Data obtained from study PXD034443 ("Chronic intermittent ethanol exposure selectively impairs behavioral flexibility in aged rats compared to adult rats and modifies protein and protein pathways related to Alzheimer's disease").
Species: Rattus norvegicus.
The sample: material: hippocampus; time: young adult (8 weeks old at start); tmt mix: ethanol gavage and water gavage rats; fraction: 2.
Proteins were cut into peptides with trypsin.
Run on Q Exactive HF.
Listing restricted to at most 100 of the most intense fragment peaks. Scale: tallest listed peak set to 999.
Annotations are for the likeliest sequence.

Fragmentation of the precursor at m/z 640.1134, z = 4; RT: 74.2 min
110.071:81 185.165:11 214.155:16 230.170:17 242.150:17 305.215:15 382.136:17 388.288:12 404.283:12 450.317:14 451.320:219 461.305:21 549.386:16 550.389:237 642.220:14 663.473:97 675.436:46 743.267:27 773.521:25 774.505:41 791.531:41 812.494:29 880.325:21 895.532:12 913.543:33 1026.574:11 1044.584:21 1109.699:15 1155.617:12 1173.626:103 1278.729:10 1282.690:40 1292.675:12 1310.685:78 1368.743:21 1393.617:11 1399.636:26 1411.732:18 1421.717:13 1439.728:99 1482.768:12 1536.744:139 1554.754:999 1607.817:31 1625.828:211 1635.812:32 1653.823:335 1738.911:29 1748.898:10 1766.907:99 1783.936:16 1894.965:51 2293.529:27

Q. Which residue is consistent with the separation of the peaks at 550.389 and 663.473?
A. With a residue mass of 113.084, leucine or isoleucine (L/I) matches the gap of 113.084.

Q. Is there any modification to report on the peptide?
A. Yes, it has a TMTpro tag on the N-terminus and a TMTpro tag on K17.

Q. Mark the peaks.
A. 451.320: y1 +K[+304.2071] | 550.389: y2 +V | 663.473: y3 +I | 791.531: y4 +Q | 404.283: b1 +[+304.2071]-V | 461.305: b2 +G | 675.436: b4 +LT | 812.494: b5 +H | 913.543: b6 +T | 1044.584: b7 +M | 1173.626: b8 +E | 1310.685: b9 +H | 1439.728: b10 +E | 1554.754: b11 +D | 1653.823: b12 +V | 1766.907: b13 +I | 1894.965: b14 +Q | 773.521: y4-H2O | 774.505: y4-NH3 | 895.532: b6-H2O | 1026.574: b7-H2O | 1155.617: b8-H2O | 1292.675: b9-H2O | 1421.717: b10-H2O | 1536.744: b11-H2O | 1635.812: b12-H2O | 1748.898: b13-H2O | 1282.690: a9 | 1411.732: a10 | 1625.828: a12 | 1738.911: a13 | 214.155: IQ-CO internal | 242.150: IQ internal | 382.136: HED internal | 110.071: Imm-H | 305.215: cleaved tag

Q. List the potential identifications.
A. {"[+304.2071]-VGLTHTMEHEDVIQIVK[+304.2071]": 0.99}